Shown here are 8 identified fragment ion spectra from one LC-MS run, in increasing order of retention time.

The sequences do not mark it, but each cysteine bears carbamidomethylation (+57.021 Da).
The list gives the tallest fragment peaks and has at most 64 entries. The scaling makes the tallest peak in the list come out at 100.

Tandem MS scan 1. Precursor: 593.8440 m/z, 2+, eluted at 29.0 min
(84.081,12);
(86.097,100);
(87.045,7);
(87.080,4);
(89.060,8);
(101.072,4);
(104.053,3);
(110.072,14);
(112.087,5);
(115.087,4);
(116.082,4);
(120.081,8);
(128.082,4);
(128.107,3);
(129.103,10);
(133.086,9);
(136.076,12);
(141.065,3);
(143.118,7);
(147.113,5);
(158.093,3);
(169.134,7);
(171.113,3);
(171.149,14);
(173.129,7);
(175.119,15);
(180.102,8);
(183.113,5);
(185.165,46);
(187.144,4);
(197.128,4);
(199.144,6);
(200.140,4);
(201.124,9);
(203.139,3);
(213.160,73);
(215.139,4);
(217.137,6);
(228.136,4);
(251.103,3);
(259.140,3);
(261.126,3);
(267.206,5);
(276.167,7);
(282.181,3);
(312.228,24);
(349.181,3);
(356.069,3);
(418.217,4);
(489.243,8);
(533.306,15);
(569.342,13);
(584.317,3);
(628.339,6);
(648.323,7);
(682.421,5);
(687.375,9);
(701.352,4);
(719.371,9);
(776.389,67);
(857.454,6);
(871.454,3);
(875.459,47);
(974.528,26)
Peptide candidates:
  VLVVGADAISSR	0.99
Peak annotations: 86.097 immonium L/I; 112.087 immonium R-NH3; 158.093 y1-NH3; 171.149 internal VV-CO; 173.129 internal IS-CO; 175.119 y1; 183.113 internal IS-H2O; 185.165 a2; 199.144 internal VV; 201.124 internal IS; 213.160 b2; 228.136 internal VGA; 312.228 b3; 349.181 y3; 533.306 y5; 701.352 y7-H2O; 719.371 y7; 776.389 y8; 857.454 y9-H2O; 875.459 y9; 974.528 y10

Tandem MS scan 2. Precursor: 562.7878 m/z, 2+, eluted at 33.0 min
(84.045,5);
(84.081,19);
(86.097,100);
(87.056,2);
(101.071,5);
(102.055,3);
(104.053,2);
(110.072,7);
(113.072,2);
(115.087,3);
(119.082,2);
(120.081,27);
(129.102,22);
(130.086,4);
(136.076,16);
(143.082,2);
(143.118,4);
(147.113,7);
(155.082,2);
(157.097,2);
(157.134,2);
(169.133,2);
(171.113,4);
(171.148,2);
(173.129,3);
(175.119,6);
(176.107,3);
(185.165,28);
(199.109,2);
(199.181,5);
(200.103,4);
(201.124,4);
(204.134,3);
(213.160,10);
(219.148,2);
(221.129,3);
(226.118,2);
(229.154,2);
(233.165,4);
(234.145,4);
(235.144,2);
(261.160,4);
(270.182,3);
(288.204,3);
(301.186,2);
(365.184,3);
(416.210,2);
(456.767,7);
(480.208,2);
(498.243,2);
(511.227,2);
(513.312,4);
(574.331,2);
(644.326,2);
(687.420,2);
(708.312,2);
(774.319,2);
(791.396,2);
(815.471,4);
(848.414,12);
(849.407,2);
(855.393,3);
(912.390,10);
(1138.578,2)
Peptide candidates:
  IVGFDIDM[Oxidation]AK	0.99
Peak annotations: 84.081 immonium K-NH3; 86.097 immonium L/I; 104.053 immonium M; 120.081 immonium F; 129.102 y1-H2O; 130.086 y1-NH3; 147.113 y1; 157.097 internal VG; 185.165 a2; 201.124 y2-NH3; 213.160 b2; 270.182 b3; 301.186 y3-CH4SO; 365.184 y3; 480.208 y4; 644.326 y6-CH4SO; 708.312 y6; 791.396 y7-CH4SO; 848.414 y8-CH4SO; 855.393 y7

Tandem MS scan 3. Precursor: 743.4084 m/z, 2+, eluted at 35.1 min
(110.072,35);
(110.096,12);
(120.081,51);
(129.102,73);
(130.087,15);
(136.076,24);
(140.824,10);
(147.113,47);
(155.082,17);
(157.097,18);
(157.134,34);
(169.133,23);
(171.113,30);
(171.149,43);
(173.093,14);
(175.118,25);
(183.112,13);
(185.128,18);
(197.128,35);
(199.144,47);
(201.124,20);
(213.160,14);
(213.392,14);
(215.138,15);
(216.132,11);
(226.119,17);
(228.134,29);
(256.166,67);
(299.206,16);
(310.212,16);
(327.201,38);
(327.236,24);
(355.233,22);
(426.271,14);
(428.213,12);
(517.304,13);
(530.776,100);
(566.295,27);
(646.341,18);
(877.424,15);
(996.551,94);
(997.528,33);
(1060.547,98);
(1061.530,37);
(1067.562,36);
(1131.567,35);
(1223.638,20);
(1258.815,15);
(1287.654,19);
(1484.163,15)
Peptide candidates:
  VVGVAPGIM[Oxidation]EATGLR	0.99
Peak annotations: 171.149 a2; 175.118 y1; 199.144 b2; 226.119 internal APG; 228.134 internal GVA; 256.166 b3; 327.201 internal VGVA; 327.236 a4; 355.233 b4; 426.271 b5; 517.304 y5; 530.776 y10^2; 566.295 y11^2; 646.341 y6; 996.551 y10-CH4SO; 1060.547 y10; 1131.567 y11; 1287.654 y13

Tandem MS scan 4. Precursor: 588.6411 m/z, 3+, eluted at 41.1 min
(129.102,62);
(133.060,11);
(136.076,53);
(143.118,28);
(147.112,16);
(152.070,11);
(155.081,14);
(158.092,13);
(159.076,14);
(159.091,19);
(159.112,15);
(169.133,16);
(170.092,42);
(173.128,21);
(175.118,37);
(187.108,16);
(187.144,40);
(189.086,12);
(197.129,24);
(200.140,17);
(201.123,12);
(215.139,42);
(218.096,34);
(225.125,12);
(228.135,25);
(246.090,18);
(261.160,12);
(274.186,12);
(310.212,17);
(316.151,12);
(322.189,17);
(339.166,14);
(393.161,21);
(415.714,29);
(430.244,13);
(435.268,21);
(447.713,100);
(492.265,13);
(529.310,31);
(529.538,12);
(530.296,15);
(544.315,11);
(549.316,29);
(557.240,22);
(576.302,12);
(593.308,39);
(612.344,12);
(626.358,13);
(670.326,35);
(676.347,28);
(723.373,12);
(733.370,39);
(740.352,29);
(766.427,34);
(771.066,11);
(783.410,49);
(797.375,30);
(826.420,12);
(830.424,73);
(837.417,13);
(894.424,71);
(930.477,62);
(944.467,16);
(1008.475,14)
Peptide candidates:
  LTLSVELNPGM[Oxidation]TAM[Oxidation]VR	0.99
Peak annotations: 158.092 y1-NH3; 175.118 y1; 187.144 a2; 197.129 b2-H2O; 215.139 b2; 274.186 y2; 310.212 b3-H2O; 316.151 internal SVE; 415.714 y8-CH4SO^2; 447.713 y8^2; 492.265 y4; 529.310 y5-CH4SO; 593.308 y5; 676.347 y6-CH4SO; 733.370 y7-CH4SO; 740.352 y6; 797.375 y7; 830.424 y8-CH4SO; 894.424 y8; 944.467 y9-CH4SO; 1008.475 y9

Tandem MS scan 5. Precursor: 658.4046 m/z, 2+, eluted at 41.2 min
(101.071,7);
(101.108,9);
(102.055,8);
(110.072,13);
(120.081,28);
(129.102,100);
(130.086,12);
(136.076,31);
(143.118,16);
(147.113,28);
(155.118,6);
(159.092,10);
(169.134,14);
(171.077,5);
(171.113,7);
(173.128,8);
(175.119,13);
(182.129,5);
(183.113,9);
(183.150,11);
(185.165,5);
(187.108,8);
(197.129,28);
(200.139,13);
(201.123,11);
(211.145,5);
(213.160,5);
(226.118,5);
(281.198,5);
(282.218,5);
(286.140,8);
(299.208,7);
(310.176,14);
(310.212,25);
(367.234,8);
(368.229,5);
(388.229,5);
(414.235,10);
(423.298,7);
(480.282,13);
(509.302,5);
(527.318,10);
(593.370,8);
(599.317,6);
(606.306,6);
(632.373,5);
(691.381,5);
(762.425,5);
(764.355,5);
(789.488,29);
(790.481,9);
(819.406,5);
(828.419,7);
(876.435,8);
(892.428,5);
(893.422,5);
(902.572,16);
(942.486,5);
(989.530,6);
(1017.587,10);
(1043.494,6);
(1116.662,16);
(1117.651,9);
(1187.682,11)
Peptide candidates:
  KAVDLPVIGLYK	0.99
Peak annotations: 101.108 a1; 129.102 y1-H2O; 130.086 y1-NH3; 136.076 immonium Y; 147.113 y1; 182.129 b2-H2O; 183.113 b2-NH3; 200.139 b2; 281.198 b3-H2O; 286.140 internal AVD; 299.208 b3; 310.176 y2; 310.212 internal LPV; 367.234 internal PVIG; 414.235 b4; 423.298 internal LPVI; 480.282 y4; 509.302 y9^2; 527.318 b5; 593.370 y5; 789.488 y7; 902.572 y8; 1017.587 y9; 1116.662 y10

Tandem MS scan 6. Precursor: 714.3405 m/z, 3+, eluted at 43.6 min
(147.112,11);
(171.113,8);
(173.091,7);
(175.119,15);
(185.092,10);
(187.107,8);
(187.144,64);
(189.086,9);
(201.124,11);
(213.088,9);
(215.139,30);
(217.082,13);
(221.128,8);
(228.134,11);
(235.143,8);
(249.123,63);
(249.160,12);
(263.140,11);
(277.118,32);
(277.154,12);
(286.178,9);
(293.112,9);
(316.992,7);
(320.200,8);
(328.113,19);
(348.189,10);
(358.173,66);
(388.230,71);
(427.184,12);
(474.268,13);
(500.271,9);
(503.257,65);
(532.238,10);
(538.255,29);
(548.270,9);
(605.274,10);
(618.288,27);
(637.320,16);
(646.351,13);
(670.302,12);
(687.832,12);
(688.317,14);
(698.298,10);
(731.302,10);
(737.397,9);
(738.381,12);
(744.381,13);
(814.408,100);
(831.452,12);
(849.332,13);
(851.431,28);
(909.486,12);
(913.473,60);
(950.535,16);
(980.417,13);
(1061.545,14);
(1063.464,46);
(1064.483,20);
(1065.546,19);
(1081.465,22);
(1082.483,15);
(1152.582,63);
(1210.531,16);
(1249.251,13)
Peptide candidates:
  TLATDEGYETFVVPDDVGGR	0.99
Peak annotations: 173.091 internal AT; 175.119 y1; 185.092 internal PD-CO; 187.144 a2; 189.086 internal TD-CO; 213.088 internal PD; 215.139 b2; 217.082 internal TD; 221.128 internal TF-CO; 249.123 internal TF; 286.178 b3; 293.112 internal YE; 328.113 internal PDD; 348.189 internal TFV; 358.173 y7^2; 388.230 y4; 427.184 internal VPDD; 503.257 y5; 618.288 y6; 670.302 b7-H2O; 688.317 b7; 698.298 y7-NH3; 814.408 y8; 913.473 y9; 980.417 b9; 1063.464 b10-H2O; 1081.465 b10; 1210.531 b11-H2O
Probably mixed in: FESDVTIVFEDK (2+, m/z 714.85): 147.112 y1; 277.118 b2; 538.255 y4; 637.320 y5; 1065.546 y9; 1152.582 y10

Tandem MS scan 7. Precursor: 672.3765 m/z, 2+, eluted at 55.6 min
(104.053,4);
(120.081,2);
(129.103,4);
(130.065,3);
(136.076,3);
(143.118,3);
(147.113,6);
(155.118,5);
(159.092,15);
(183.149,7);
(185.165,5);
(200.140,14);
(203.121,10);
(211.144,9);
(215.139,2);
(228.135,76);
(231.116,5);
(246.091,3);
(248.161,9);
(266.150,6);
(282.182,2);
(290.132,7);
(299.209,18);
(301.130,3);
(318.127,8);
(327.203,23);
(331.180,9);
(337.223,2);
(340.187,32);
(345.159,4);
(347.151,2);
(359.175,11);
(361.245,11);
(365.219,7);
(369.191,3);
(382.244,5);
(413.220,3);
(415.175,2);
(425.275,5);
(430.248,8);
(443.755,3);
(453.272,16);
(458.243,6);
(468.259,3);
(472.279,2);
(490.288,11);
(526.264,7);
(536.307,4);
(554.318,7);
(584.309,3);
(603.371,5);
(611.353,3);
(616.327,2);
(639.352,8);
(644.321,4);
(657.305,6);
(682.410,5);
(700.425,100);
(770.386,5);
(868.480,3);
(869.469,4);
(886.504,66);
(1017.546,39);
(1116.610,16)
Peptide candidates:
  GGIVMWPLEITK	0.99
Peak annotations: 104.053 immonium M; 129.103 y1-H2O; 147.113 y1; 159.092 immonium W; 183.149 internal PL-CO; 200.140 a3; 203.121 internal VM-CO; 211.144 internal PL; 215.139 internal IT; 228.135 b3; 231.116 internal VM; 248.161 y2; 290.132 internal MW-CO; 299.209 a4; 318.127 internal MW; 327.203 b4; 340.187 internal PLE; 361.245 y3; 430.248 a5; 443.755 y7^2; 453.272 internal PLEI; 458.243 b5; 472.279 y4-H2O; 490.288 y4; 526.264 internal WPLE; 554.318 internal PLEIT; 603.371 y5; 616.327 a6; 644.321 b6; 682.410 y6-H2O; 700.425 y6; 869.469 y7-NH3; 886.504 y7; 1017.546 y8; 1116.610 y9

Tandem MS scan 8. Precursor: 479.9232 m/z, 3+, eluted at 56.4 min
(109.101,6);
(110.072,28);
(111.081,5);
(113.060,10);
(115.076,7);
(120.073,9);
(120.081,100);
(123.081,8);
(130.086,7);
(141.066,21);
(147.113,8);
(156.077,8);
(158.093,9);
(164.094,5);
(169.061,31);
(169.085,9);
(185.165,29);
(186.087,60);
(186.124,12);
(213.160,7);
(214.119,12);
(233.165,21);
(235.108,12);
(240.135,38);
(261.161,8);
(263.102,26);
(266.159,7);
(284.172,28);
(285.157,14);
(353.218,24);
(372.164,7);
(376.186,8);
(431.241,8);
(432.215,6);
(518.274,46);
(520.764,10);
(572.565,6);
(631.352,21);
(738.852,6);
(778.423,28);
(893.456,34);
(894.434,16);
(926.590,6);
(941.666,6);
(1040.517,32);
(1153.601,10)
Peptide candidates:
  ANVIFDFISFHK	0.99
Peak annotations: 110.072 immonium H; 120.081 immonium F; 130.086 y1-NH3; 147.113 y1; 158.093 a2; 169.061 b2-NH3; 185.165 internal VI-CO; 186.087 b2; 186.124 internal NV-CO; 213.160 internal VI; 214.119 internal NV; 233.165 internal IF-CO; 235.108 internal SF; 261.161 internal IF; 263.102 internal FD; 266.159 y2-H2O; 284.172 y2; 285.157 b3; 372.164 internal SFH; 376.186 internal IFD; 431.241 y3; 518.274 y4; 520.764 y8^2; 631.352 y5; 778.423 y6; 893.456 y7; 1040.517 y8; 1153.601 y9

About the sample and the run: Species in the dataset: Anaerostipes caccae and Pseudoramibacter alactolyticus. Sample conditions: material: cells; time: mid-exponential phase. Enzymatic digestion was performed using trypsin. Recorded with HCD fragmentation (instrument: Q Exactive).